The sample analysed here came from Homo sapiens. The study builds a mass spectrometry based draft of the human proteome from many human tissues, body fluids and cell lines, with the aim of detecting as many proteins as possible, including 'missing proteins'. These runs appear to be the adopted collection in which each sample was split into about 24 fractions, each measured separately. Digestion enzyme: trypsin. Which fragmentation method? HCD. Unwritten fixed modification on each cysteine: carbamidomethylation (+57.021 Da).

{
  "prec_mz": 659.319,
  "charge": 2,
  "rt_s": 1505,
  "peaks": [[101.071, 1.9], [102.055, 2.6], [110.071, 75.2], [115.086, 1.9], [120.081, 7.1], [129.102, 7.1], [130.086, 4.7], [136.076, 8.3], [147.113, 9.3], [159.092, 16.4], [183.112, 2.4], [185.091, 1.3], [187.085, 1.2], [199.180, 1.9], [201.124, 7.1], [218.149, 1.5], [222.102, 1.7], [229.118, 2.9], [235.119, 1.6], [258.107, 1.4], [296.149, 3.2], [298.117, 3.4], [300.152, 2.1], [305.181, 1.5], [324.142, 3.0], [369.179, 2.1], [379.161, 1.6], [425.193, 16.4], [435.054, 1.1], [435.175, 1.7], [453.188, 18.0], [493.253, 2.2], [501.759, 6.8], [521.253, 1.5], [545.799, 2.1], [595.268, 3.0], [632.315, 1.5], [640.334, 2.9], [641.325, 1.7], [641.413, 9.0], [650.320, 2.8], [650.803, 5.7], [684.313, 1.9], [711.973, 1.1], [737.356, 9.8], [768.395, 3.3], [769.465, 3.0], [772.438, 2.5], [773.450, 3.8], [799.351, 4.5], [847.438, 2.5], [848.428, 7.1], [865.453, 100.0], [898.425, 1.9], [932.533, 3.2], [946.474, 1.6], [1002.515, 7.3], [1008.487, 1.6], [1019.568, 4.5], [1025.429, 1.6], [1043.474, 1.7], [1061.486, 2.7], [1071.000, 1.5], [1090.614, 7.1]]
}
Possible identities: {"(ac)-SWHPQYRSSK": "high"}
Monoisotopic mass: 1316.6262 Da
Intensity explained: 71%
Protein: Coronin-2A (CORO2A, Q92828)
Protein positions: 2-11
Precursor neutral mass: 1316.623 Da
Order taken from the database: S1-W2, Q5-S9
Fragment ions: 865.453 (y7), 110.071 (immonium H), 453.188 (b3), 159.092 (immonium W), 425.193 (a3), 147.113 (y1), 136.076 (immonium Y), 1002.515 (y8), 848.428 (y7-NH3), 129.102 (y1-H2O), 501.759 (y8²⁺), 650.803 (p-NH3²⁺), 130.086 (y1-NH3), 298.117 (b2-H2O), 768.395 (y6), 650.320 (p-H2O²⁺), 102.055 (a1), 847.438 (y7-H2O), 101.071 (immonium Q), 435.175 (b3-H2O), 235.119 (int HP), 632.315 (int PQYRS)